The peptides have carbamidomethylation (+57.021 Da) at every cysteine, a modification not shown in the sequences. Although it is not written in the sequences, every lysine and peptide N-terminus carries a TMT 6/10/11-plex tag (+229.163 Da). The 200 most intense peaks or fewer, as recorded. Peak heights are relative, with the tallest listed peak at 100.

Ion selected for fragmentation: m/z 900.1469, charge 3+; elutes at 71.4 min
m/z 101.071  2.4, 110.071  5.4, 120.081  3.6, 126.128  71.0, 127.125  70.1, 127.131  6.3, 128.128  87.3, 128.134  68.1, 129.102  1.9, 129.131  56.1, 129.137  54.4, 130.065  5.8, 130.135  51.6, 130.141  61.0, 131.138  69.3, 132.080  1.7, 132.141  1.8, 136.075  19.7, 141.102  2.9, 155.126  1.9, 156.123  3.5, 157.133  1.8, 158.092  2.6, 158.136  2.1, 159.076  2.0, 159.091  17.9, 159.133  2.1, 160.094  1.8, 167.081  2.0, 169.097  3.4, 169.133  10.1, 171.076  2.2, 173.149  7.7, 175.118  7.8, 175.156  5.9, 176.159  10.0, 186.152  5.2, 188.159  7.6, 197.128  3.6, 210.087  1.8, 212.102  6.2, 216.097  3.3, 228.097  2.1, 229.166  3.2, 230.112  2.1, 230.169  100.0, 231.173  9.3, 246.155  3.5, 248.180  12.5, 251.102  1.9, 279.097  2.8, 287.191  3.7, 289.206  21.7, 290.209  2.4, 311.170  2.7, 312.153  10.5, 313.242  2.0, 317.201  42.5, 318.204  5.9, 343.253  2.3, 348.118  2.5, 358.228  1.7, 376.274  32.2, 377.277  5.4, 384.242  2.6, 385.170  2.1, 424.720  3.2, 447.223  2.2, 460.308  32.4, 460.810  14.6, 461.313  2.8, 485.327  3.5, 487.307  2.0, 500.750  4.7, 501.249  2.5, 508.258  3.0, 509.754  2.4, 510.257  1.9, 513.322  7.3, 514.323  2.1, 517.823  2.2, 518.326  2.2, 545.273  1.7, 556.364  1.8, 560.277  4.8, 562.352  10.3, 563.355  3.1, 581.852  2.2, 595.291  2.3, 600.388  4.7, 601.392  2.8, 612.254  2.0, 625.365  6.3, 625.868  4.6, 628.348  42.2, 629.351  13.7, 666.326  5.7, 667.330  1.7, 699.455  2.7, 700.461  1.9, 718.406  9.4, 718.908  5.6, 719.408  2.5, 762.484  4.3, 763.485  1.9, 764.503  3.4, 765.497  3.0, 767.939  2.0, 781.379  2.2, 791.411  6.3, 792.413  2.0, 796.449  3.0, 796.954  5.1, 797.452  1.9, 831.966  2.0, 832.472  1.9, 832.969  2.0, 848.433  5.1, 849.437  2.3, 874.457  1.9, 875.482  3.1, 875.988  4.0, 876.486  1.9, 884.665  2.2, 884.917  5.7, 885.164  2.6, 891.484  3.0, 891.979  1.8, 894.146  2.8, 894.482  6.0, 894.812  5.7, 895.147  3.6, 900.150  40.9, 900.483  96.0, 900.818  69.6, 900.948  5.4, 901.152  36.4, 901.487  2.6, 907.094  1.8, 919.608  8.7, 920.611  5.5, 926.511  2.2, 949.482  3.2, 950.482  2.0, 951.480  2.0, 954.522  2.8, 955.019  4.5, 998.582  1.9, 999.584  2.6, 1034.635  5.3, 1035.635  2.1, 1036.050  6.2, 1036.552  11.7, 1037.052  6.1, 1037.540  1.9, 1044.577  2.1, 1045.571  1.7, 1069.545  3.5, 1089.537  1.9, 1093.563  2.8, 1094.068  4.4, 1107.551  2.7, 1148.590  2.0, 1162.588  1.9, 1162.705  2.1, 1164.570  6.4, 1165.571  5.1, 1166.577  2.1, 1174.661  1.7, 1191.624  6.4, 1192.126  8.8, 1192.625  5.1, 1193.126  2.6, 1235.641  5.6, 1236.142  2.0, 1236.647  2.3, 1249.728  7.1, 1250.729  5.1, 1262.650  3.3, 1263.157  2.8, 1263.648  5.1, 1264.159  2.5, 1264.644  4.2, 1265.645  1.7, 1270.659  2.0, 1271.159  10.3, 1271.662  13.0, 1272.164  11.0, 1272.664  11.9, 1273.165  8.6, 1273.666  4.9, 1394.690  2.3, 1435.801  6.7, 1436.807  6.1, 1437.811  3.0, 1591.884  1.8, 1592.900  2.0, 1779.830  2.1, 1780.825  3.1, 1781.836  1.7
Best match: SPVDYGTSAGVWSQDKWK, 99%
Molecular formula: C115[13C]12H191N26[15N]3O35
Calculated monoisotopic mass: 2697.4371 Da
Intensity explained: 82%
Bonds covered: 16 of 17
Taxon: Mus musculus
Precursor neutral mass: 2697.419 Da
Annotation: intact tag (230.169); parent^3+ iso1 (900.483); reporter (128.128); reporter (126.128); reporter (127.125); parent^3+ iso2 (900.818); reporter (131.138); reporter (128.134); reporter (130.141); reporter (129.131); reporter (129.137); reporter (130.135); b(1) (317.201); b(4) (628.348); parent^3+ (900.150); parent^3+ iso3 (901.152); y(3)^2+ (460.308); y(1) (376.274); a(1) (289.206); imm. Y (136.075); imm. W (159.091); y(3)^2+ iso1 (460.810); b(4) iso1 (629.351); y(14)^2+ iso1 (1036.552); internal-PVD (312.153); y(2) (562.352); internal-PV-28 (169.133); y(7)^2+ (718.406); intact tag iso1 (231.173); y(17)^2+ iso1 (1192.126); y(3) (919.608); b(3) (513.322); y(6) (1249.728); y(7) (1435.801); b(10) (1164.570); y(17)^2+ (1191.624); reporter (127.131); y(6)^2+ (625.365); b(5) (791.411); y(14)^2+ (1036.050); y(14)^2+ iso2 (1037.052); y(7) iso1 (1436.807); parent-17^3+ (894.482); b(1) iso1 (318.204); parent-17^3+ iso1 (894.812); y(7)^2+ iso1 (718.908); a(11) (1235.641); y(3) iso1 (920.611); y(1) iso1 (377.277); y(4) (1034.635); b(10) iso1 (1165.571); y(17)^2+ iso2 (1192.625); b(6) (848.433); y(9)^2+ iso1 (796.954); b(11) (1263.648); y(6) iso1 (1250.729); y(6)^2+ iso1 (625.868); y(13)^2+ iso1 (955.019); y(15)^2+ iso1 (1094.068); b(11) iso1 (1264.644); y(11)^2+ iso1 (875.988); parent-17^3+ iso2 (895.147); internal-PV (197.128); a(3) (485.327); internal-SQ (216.097); b(7) (949.482); y(11)^2+ (875.482); b(15) iso1 (1780.825); y(2) iso1 (563.355); y(7) iso2 (1437.811); y(9)^2+ (796.449); y(3)^2+ iso2 (461.313); y(15)^2+ (1093.563); internal-DY (279.097); y(13)^2+ (954.522); parent-18^3+ (894.146); b(9) (1107.551); y(17)^2+ iso3 (1193.126); y(7)^2+ iso2 (719.408); imm. Q (101.071); a(1) iso1 (290.209); a(11) iso1 (1236.647); b(6) iso1 (849.437); y(4)^2+ iso1 (518.326); y(5)^2+ (581.852); y(4)^2+ (517.823); y(5) (1162.705); b(15) (1779.830); b(10) iso2 (1166.577); b(3) iso1 (514.323); y(4) iso1 (1035.635); y(9) iso1 (1592.900); b(5) iso1 (792.413); y(10)^2+ (831.966); y(10)^2+ iso2 (832.969); internal-GT (159.076); b(7) iso2 (951.480); b(7) iso1 (950.482); y(8)^2+ (767.939); internal-DY-28 (251.102); y(11)^2+ iso2 (876.486); b(9)-18 (1089.537); y(9)^2+ iso2 (797.452); y(10)^2+ iso1 (832.472); reporter iso1 (132.141); y(9) (1591.884); imm. W iso1 (160.094); b(15) iso2 (1781.836); b(11) iso2 (1265.645)

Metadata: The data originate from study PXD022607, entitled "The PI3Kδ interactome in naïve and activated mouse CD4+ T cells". organism=Mus musculus. The sample: material: CD4+ T cell blasts; extract: streptavidin affinity purification; mixed: p110δ-AviTag vs control pull-down, unstimulated vs TCR-stimulated. The digestion used trypsin. Fragmentation by HCD; spectra measured on Q Exactive Plus.